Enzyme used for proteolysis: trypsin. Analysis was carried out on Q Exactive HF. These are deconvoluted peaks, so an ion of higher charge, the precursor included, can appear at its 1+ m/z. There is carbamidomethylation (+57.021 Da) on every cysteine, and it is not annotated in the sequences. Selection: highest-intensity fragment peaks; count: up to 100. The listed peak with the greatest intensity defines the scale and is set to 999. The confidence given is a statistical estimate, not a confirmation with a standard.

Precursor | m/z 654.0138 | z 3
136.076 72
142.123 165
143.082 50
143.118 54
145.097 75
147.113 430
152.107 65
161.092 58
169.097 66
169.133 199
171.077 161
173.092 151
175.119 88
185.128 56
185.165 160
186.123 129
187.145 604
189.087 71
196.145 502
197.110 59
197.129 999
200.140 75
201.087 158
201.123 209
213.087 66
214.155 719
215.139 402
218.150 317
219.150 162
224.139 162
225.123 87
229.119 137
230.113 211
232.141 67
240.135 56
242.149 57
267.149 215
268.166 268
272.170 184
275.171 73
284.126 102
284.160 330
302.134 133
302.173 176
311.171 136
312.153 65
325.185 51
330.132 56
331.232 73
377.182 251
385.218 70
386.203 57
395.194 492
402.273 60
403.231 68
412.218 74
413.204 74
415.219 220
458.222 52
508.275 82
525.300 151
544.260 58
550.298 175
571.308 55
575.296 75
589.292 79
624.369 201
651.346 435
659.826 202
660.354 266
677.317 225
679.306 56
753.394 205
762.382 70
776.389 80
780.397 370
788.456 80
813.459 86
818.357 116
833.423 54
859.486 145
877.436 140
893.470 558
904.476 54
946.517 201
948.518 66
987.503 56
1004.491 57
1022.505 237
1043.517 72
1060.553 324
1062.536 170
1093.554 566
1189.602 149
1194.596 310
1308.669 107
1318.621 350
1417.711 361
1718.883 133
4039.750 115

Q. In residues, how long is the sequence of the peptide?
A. Residue count: 18.

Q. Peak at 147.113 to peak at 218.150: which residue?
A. A gap of 71.037 fits alanine (A), residue mass 71.037.

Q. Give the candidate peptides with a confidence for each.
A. QISTLVEENSAKEEALAK
Conf.: very strong
Other contenders: nothing close

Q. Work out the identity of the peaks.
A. y1 147.113; y2-H2O 200.140; y2-NH3 201.123; a2 214.155; y2 218.150; b2-H2O 224.139; b2-NH3 225.123; b2 242.149; IST-H2O internal 284.160; IST internal 302.173; b3-H2O 311.171; b3-NH3 312.153; y3 331.232; y4 402.273; b4-H2O 412.218; b4-NH3 413.204; AKEE internal 458.222; b5-H2O 525.300; b6-H2O 624.369; y12++ 659.826; y6 660.354; y7 788.456; y8 859.486; y9 946.517; y10 1060.553; y11 1189.602; y13 1417.711; y16 1718.883

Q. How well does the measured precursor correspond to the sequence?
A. The expected m/z is 654.0126, making the error +1.8 ppm.

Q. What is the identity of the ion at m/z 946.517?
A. Ion: y9. m/z: 946.517. Corresponds to the last 9 residues (SAKEEALAK), charge 1+.

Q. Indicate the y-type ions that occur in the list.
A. y1, y2, y3, y4, y6, y7, y8, y9, y10, y11, y12, y13 and y16.